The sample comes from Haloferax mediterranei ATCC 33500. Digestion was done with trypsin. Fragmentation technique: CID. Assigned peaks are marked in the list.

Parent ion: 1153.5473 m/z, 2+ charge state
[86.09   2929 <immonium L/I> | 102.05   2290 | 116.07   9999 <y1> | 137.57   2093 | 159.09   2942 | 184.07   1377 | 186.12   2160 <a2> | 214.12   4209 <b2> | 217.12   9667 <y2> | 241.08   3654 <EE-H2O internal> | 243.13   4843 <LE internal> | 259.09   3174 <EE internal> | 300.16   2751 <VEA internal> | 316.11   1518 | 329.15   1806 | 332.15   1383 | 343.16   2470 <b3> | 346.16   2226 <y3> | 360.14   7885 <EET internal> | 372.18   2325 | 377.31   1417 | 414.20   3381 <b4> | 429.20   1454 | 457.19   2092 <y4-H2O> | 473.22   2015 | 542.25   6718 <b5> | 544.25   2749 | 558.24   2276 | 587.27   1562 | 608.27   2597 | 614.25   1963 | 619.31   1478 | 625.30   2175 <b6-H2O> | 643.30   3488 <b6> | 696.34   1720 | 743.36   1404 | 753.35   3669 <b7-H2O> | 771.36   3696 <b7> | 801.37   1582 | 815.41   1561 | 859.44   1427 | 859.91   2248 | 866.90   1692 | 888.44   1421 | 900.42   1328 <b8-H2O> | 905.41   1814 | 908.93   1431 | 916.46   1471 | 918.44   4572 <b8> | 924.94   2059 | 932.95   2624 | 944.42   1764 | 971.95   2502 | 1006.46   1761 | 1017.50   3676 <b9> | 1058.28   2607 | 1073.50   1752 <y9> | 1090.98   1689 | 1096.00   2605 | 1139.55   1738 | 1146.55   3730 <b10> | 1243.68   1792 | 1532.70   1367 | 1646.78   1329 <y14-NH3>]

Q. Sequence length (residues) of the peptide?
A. 20 amino acid residues.

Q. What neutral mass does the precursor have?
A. The neutral mass is 2305.080 Da, from (m/z − 1.00728) × 2.

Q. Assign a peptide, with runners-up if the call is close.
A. {"NVEAQTQFVESWLDALEETP": "99%"}

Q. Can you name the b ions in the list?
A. b2, b3, b4, b5, b6, b7, b8, b9 and b10.

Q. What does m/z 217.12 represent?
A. You are looking at y2 at m/z 217.12, which corresponds to the last 2 residues (TP), charge 1+.

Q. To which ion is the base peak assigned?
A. That's y1 at m/z 116.07, in other words the last residue (P), charge 1+.